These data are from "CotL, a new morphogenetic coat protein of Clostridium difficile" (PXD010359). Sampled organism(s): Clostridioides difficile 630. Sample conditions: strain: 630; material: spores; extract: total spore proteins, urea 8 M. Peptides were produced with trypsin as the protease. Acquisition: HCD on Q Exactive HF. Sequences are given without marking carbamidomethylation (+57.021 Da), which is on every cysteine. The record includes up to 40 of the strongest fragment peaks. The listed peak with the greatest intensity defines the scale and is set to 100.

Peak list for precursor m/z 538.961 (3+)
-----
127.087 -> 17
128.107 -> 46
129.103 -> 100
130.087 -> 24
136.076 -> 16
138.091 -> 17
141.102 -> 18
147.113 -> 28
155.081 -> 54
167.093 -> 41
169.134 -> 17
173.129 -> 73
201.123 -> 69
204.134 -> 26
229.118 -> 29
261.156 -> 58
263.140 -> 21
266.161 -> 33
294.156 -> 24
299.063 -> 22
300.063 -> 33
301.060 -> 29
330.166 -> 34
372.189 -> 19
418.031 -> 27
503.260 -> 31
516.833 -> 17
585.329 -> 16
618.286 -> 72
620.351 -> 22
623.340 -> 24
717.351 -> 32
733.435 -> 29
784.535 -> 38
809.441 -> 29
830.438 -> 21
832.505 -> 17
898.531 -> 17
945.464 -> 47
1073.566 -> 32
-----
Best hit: not identified
Measured neutral mass: 1613.861 Da